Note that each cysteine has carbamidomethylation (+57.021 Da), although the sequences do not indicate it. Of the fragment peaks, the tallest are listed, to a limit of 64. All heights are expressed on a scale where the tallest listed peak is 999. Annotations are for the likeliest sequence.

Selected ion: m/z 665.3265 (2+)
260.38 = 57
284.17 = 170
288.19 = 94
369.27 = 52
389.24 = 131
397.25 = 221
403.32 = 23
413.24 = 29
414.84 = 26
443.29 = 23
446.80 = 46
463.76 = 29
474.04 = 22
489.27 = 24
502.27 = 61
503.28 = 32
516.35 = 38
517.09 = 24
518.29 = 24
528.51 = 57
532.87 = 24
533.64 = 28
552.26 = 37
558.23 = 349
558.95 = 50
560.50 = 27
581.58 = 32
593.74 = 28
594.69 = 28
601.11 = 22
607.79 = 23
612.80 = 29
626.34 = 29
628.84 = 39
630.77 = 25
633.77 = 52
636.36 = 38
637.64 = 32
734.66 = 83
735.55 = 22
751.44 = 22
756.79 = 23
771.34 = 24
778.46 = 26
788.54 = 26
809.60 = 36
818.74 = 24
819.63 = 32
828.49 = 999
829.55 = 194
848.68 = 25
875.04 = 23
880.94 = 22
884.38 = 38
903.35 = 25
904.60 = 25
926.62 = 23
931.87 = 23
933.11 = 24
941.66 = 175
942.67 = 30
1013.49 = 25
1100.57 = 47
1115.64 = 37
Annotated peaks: y10 (828.49); y11 +L (941.66); b3 +DLC (389.24); b4 +L (502.27); b8 (788.54); y10 iso1 (829.55)
Leading candidate: DLCLGAASGPGPSK 99%
Modifications: only the fixed ones
Calculated mass: 1328.6395 Da
Matched intensity: 38%
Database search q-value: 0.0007
Measured neutral mass: 1328.638 Da
Residues the ladder does not order: D1-C3, G5-S8, G9-K14

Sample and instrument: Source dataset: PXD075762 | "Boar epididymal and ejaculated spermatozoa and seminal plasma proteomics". Sample from Sus scrofa domesticus. Sample conditions: strain: Pietrain; material: ejaculated spermatozoa; health: mature fertile; fraction: gel band 3; extract: SDS extraction, SDS-PAGE in-gel tryptic digest. Protease used: trypsin. Mass spectrometer: LTQ Orbitrap Velos. Fragmentation method: CID. Low-resolution MS/MS; allow 0.5 m/z on fragment masses.